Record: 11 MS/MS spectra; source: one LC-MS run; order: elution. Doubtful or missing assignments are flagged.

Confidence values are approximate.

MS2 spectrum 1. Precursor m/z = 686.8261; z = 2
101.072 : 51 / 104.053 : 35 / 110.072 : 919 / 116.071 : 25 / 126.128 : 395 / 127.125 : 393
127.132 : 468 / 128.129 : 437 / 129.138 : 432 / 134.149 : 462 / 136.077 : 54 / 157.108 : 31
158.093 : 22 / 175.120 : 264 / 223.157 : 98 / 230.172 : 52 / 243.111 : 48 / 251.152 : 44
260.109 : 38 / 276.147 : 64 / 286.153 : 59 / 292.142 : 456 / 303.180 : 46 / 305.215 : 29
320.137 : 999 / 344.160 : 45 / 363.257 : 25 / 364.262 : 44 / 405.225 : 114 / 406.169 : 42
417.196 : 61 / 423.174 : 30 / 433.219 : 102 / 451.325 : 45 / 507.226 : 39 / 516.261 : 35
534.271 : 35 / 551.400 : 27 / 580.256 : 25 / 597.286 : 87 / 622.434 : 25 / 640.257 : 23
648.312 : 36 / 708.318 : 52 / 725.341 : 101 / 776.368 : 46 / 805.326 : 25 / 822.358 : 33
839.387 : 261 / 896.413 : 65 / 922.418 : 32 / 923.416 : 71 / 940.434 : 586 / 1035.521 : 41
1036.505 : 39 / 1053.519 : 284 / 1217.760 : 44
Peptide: Q(-nh3)AHLTNQYMQR
Conf.: 70%
Close rivals: another sequence or form (30%)
Precursor neutral mass: 1371.638 Da
Peak identities:
320.137 b(3)
110.072 Imm-H
940.434 y(7)
292.142 a(3)
1053.519 y(8)
175.120 y(1)
839.387 y(6)
405.225 a(4)
433.219 b(4)
725.341 y(5)
223.157 int. HL-CO
597.286 y(4)
923.416 y(7)-NH3
417.196 y(3)-NH3
286.153 y(2)-NH3
136.077 Imm-Y
708.318 y(5)-NH3
101.072 Imm-Q
243.111 int. NQ
303.180 y(2)
776.368 b(7)
344.160 int. TNQ
251.152 int. HL
1035.521 y(8)-H2O
1036.505 y(8)-NH3
260.109 int. MQ
648.312 b(6)
516.261 b(5)-H2O
534.271 b(5)
104.053 Imm-M
822.358 y(6)-NH3
922.418 b(8)-NH3
157.108 y(1)-H2O
423.174 int. QYM
580.256 y(4)-NH3
158.093 y(1)-NH3

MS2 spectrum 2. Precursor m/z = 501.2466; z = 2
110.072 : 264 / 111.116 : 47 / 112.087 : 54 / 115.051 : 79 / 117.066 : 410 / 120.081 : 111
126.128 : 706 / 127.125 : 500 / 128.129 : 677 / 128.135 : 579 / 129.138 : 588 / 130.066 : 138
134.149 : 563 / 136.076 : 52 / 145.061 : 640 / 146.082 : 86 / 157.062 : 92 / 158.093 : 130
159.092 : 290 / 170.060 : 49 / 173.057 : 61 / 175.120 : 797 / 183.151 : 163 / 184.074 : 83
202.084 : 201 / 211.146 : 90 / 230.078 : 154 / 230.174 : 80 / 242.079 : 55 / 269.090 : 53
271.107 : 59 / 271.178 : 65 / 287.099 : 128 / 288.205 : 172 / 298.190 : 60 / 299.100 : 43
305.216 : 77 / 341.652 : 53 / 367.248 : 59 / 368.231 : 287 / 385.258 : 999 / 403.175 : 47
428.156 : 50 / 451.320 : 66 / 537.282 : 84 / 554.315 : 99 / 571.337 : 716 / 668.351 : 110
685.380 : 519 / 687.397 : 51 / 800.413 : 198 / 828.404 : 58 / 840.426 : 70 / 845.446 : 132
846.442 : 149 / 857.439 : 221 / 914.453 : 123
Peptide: SGGN(deam)NWPLR
Conf.: 99%
Modified residues: deamidation on N4
Calculated monoisotopic mass: 1000.4726 Da
Precursor neutral mass: 1000.479 Da
Peak identities:
385.258 y(3)
175.120 y(1)
571.337 y(4)
145.061 b(2)
685.380 y(5)
117.066 a(2)
159.092 Imm-W
368.231 y(3)-NH3
857.439 y(7)
202.084 b(3)
800.413 y(6)
288.205 y(2)
183.151 int. PL-CO
230.078 int. N(deam)N
158.093 y(1)-NH3
287.099 int. GN(deam)N
914.453 y(8)
668.351 y(5)-NH3
554.315 y(4)-NH3
211.146 int. PL
184.074 b(3)-H2O
115.051 int. GG
271.178 y(2)-NH3
173.057 int. GN(deam)
367.248 y(3)-H2O
112.087 Imm-R-NH3
299.100 b(4)-H2O

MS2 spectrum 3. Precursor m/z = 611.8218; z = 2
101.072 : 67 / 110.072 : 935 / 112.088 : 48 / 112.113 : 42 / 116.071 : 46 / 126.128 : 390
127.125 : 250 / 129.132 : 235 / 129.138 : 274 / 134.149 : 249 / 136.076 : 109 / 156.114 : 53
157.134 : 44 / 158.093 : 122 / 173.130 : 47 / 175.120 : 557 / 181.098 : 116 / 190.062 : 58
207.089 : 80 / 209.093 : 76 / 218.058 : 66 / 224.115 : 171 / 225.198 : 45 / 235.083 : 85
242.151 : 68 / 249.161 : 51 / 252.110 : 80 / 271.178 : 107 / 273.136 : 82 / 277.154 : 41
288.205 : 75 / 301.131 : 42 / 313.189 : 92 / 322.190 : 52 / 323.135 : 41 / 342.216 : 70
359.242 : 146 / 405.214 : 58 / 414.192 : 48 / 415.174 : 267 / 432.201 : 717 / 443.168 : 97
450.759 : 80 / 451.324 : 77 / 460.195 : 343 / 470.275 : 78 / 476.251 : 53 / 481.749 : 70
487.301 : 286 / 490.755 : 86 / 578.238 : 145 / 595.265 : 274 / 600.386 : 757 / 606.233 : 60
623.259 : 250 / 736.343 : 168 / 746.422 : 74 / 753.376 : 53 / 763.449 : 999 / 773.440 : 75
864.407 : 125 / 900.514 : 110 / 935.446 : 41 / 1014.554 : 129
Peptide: Q(-nh3)PNHYLQALR
Conf.: 70%
Close rivals: another sequence or form (30%)
Precursor neutral mass: 1221.629 Da
Peak identities:
763.449 y(6)
110.072 Imm-H
600.386 y(5)
432.201 a(4)
175.120 y(1)
460.195 b(4)
487.301 y(4)
595.265 a(5)
415.174 int. NHY
623.259 b(5)
224.115 int. NH-CO
736.343 b(6)
359.242 y(3)
1014.554 y(8)
864.407 b(7)
158.093 y(1)-NH3
181.098 a(2)
900.514 y(7)
136.076 Imm-Y
271.178 y(2)-NH3
443.168 b(4)-NH3
313.189 int. LQA
273.136 int. HY-CO
450.759 y(7)++
252.110 int. NH
470.275 y(4)-NH3
209.093 b(2)
288.205 y(2)
746.422 y(6)-NH3
342.216 y(3)-NH3
242.151 int. LQ
101.072 Imm-Q
606.233 b(5)-NH3
405.214 int. YLQ
753.376 int. PNHYLQ
476.251 int. YLQA
249.161 int. YL-CO
112.088 Imm-R-NH3
301.131 int. HY
935.446 b(8)
277.154 int. YL
323.135 b(3)

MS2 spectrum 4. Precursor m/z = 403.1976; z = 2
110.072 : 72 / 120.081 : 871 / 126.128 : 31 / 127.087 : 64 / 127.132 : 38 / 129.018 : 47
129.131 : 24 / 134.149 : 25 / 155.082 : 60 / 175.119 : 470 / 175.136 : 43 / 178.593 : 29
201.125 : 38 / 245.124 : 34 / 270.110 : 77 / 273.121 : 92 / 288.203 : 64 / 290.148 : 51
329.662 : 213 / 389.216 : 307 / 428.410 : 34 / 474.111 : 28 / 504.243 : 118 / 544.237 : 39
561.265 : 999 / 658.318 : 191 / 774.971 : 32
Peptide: FPGDVDR
Conf.: 99%
Modified residues: none
Calculated monoisotopic mass: 804.3766 Da
Precursor neutral mass: 804.381 Da
Peak identities:
561.265 y(5)
120.081 Imm-F
175.119 y(1)
389.216 y(3)
329.662 y(6)++
658.318 y(6)
504.243 y(4)
273.121 y(2)-NH3
270.110 int. PGD
127.087 int. PG-CO
155.082 int. PG
290.148 y(2)
544.237 y(5)-NH3

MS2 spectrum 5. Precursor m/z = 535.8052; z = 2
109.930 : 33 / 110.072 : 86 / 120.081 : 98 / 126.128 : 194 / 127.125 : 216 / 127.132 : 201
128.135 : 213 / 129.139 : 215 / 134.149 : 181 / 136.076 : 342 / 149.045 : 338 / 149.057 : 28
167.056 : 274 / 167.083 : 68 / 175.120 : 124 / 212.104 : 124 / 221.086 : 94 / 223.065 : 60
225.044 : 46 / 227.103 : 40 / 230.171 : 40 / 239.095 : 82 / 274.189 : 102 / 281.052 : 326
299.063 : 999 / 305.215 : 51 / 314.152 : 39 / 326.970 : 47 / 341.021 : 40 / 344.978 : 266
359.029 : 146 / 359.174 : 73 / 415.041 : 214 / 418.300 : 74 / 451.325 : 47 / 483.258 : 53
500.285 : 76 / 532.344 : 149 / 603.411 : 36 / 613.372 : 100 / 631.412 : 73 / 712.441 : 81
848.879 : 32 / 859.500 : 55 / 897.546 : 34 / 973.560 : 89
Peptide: PNFVIPEVR
Conf.: 99%
Modified residues: none
Calculated monoisotopic mass: 1069.5920 Da
Precursor neutral mass: 1069.596 Da
Peak identities:
175.120 y(1)
212.104 b(2)
274.189 y(2)
613.372 y(5)
120.081 Imm-F
973.560 y(8)
712.441 y(6)
500.285 y(4)
359.174 b(3)
483.258 y(4)-NH3

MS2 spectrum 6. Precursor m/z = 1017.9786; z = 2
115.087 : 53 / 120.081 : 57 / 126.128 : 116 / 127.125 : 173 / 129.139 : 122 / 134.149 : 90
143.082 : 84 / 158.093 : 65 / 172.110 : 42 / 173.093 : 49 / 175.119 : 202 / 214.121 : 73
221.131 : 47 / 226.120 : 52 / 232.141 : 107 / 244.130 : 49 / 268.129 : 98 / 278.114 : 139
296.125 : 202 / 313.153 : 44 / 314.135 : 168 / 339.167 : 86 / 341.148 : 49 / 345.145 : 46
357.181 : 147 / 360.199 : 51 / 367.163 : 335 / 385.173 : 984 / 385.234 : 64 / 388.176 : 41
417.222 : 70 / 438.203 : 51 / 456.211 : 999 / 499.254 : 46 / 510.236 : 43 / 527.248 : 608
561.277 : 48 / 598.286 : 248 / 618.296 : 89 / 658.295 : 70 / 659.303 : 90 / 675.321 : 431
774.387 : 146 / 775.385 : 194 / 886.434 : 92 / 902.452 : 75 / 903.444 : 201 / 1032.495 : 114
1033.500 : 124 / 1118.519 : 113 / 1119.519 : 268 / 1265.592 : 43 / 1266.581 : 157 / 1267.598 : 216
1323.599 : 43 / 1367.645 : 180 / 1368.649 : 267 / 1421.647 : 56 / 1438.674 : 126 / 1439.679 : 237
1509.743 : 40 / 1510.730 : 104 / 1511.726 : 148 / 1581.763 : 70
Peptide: Q(-nh3)TTAAAAATFSEQVGGGSGGAGR
Conf.: 65%
Close rivals: another sequence or form (35%)
Precursor neutral mass: 2033.943 Da
Peak identities:
456.211 b(5)
385.173 b(4)
527.248 b(6)
675.321 y(9)
367.163 b(4)-H2O
598.286 b(7)
175.119 y(1)
296.125 b(3)-H2O
314.135 b(3)
357.181 a(4)
774.387 y(10)
1118.519 y(13)
232.141 y(2)
618.296 y(8)
143.082 int. AA
902.452 y(11)
214.121 int. AAA
658.295 y(9)-NH3
417.222 y(5)
158.093 y(1)-NH3
120.081 Imm-F
115.087 int. AA-CO
226.120 int. TAA-H2O
360.199 y(4)
438.203 b(5)-H2O
244.130 int. TAA
173.093 int. TA
561.277 y(7)
499.254 a(6)
1265.592 y(14)

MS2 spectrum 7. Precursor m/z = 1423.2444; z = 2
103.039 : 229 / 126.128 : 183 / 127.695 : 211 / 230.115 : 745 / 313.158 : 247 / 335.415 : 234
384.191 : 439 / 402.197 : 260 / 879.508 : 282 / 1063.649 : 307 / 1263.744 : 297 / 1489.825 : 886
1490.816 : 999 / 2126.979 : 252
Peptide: TQTAVASEEGPATLPEAEALLAQHAALR
Conf.: 60%
Close rivals: another sequence or form (40%)
Precursor neutral mass: 2844.474 Da
Peak identities:
1490.816 y(14) 13C
1489.825 y(14)
230.115 b(2)
384.191 b(4)-H2O
1063.649 y(10)
1263.744 y(12)
879.508 y(8)
402.197 b(4)
313.158 b(3)-H2O

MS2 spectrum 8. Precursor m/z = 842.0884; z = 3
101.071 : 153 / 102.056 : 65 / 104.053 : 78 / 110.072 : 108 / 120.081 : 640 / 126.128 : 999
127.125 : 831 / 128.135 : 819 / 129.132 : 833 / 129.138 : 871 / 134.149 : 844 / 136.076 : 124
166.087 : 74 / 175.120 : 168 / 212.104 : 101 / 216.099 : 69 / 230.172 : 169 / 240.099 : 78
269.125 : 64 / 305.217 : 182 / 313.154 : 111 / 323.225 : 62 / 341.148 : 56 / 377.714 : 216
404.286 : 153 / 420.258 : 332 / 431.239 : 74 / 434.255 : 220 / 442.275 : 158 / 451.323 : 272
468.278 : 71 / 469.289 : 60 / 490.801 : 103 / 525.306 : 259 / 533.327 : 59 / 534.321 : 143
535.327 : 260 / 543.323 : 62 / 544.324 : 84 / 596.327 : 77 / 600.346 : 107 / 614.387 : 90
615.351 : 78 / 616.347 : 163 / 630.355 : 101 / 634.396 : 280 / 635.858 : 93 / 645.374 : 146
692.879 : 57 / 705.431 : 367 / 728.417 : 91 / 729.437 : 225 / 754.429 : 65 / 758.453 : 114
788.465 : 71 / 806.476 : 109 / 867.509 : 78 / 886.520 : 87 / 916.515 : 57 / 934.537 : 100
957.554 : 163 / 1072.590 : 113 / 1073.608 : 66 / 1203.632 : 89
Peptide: ERVMVATQQEM(ox)MDAQLTLQQR via the M+2 peak
Conf.: 50%
Close rivals: ERVM(ox)VATQQEMMDAQLTLQQR via the M+2 peak (30%); ERVMVATQQEMM(ox)DAQLTLQQR via the M+2 peak (10%)
Precursor neutral mass: 2523.243 Da (M+2 peak)
Peak identities, assuming the first:
175.120 y(1)
957.554 y(8)
101.071 Imm-Q
645.374 y(5)
758.453 y(6)
1072.590 y(9)
1203.632 y(10)
886.520 y(7)
544.324 y(4)
104.053 Imm-M
431.239 y(3)
102.056 a(1)
269.125 b(2)-NH3

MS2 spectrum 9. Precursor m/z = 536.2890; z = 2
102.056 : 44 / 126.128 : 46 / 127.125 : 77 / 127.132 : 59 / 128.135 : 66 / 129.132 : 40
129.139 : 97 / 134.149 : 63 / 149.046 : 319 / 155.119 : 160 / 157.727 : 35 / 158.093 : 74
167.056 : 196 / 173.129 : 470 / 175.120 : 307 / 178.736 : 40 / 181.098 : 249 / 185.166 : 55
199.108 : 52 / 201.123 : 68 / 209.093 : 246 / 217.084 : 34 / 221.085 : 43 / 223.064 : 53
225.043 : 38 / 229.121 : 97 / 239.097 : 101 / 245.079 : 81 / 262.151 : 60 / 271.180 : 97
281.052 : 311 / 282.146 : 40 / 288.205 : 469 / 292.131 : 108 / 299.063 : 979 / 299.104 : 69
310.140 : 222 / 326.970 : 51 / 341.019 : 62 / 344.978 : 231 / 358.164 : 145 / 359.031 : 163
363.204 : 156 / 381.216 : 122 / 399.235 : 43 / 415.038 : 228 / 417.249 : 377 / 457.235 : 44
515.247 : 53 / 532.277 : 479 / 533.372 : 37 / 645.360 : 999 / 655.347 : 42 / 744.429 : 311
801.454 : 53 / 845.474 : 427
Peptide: EPTVIDEIR
Conf.: 99%
Modified residues: none
Calculated monoisotopic mass: 1070.5608 Da
Precursor neutral mass: 1070.563 Da
Peak identities:
645.360 y(5)
532.277 y(4)
173.129 int. TV-CO
288.205 y(2)
845.474 y(7)
417.249 y(3)
744.429 y(6)
175.120 y(1)
209.093 b(2)-H2O
310.140 b(3)-H2O
358.164 int. IDE
229.121 int. ID
271.180 y(2)-NH3
245.079 int. DE
158.093 y(1)-NH3
201.123 int. TV
515.247 y(4)-NH3
199.108 a(2)
102.056 a(1)
457.235 int. VIDE
399.235 y(3)-H2O
217.084 int. DE-CO

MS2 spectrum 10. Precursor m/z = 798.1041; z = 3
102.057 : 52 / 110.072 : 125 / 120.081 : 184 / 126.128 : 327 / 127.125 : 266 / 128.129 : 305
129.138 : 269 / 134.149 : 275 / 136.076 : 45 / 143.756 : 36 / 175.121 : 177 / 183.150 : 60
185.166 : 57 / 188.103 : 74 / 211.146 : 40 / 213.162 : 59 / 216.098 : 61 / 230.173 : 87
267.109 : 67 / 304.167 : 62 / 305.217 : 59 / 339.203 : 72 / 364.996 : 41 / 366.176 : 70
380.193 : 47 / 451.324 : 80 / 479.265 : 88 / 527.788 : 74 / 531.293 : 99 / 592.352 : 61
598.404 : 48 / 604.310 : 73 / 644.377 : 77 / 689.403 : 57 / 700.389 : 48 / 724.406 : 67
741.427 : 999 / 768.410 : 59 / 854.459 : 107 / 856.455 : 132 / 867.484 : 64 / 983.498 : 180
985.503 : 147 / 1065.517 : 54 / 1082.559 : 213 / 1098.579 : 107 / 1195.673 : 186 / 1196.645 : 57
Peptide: NTFQLLHEVLVIEDPIQVER
Conf.: 99%
Modified residues: none
Calculated monoisotopic mass: 2391.2798 Da
Precursor neutral mass: 2391.290 Da
Peak identities:
741.427 y(6)
1082.559 b(9)
120.081 Imm-F
983.498 b(8)
175.121 y(1)
985.503 y(8)
856.455 y(7)
110.072 Imm-H
854.459 b(7)
1098.579 y(9)
531.293 y(4)
479.265 int. LHEV
644.377 y(5)
188.103 a(2)
604.310 b(5)
339.203 int. PIQ
366.176 int. HEV
267.109 int. HE
724.406 y(6)-NH3
304.167 y(2)
216.098 b(2)
183.150 int. PI-CO
213.162 int. VL
1196.645 prec++
185.166 int. VL-CO
1065.517 b(9)-NH3
102.057 Imm-E
380.193 int. LHE
211.146 int. PI

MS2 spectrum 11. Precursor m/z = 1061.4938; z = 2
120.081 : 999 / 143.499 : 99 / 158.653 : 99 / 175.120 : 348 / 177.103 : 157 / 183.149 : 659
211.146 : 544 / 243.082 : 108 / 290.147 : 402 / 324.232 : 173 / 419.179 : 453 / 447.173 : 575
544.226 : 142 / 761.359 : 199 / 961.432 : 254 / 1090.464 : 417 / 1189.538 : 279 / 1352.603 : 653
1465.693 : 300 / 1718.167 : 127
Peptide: Q(-nh3)MGFPLIYVEAEQVEDDR
Conf.: 70%
Close rivals: another sequence or form (30%)
Precursor neutral mass: 2120.973 Da
Peak identities:
120.081 Imm-F
183.149 int. PL-CO
1352.603 y(11)
447.173 b(4)
211.146 int. PL
419.179 a(4)
1090.464 y(9)
290.147 y(2)
175.120 y(1)
1465.693 y(12)
1189.538 y(10)
961.432 y(8)
324.232 int. PLI
544.226 b(5)
243.082 b(2)

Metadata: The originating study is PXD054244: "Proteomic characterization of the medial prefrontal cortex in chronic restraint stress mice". The origin of the sample is Mus musculus. Medial prefrontal cortex lysed in SDS buffer with protease inhibitors, reduced with DTT, alkylated with iodoacetamide, acetone precipitated, digested, TMT labelled; LC-MS/MS on Orbitrap Fusion Lumos. Conditions of this sample: material: medial prefrontal cortex. Cleavage enzyme: trypsin. The mass spectrometer was Orbitrap Fusion Lumos.